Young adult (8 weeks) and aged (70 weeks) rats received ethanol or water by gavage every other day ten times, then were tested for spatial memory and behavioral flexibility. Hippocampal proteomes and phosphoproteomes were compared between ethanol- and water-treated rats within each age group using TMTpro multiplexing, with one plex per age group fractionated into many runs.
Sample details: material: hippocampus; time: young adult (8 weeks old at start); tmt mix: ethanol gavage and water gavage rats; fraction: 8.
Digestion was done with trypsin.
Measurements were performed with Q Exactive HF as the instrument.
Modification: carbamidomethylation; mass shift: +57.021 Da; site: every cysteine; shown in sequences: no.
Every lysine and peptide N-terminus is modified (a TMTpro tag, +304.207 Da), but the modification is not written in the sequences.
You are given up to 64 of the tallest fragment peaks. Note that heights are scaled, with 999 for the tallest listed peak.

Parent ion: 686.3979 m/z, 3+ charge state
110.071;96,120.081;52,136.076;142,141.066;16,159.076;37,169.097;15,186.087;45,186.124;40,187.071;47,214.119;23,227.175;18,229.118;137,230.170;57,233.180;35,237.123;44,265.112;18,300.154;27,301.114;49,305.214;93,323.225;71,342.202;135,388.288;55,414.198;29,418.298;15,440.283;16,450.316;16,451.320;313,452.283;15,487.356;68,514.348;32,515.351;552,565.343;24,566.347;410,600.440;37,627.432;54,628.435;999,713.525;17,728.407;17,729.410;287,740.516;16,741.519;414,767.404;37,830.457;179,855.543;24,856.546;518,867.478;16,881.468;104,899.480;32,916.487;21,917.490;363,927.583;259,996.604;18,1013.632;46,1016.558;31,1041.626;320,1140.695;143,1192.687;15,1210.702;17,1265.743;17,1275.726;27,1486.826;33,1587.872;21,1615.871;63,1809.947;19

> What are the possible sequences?
1) PILLDANVSTYDK	99%

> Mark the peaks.
628.435 = b3, 515.351 = b2, 856.546 = b5, 741.519 = b4, 566.347 = y2, 917.490 = y5, 1041.626 = b7, 451.320 = y1, 729.410 = y3, 927.583 = b6, 830.457 = y4, 1140.695 = b8, 136.076 = Imm-Y, 229.118 = LD internal, 342.202 = LLD internal, 305.214 = intact tag, 487.356 = a2, 301.114 = DAN internal, 187.071 = DA internal, 1013.632 = a7, 186.087 = AN internal, 186.124 = NV-28 internal, 600.440 = a3, 159.076 = DA-28 internal, 899.480 = y5-18, 1016.558 = y6, 414.198 = LDAN internal, 300.154 = LDA internal, 214.119 = NV internal, 227.175 = IL internal, 713.525 = a4, 1210.702 = b9-17

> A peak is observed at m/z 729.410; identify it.
Ion: y3. m/z: 729.410. Corresponds to the last 3 residues (YDK), charge 1+.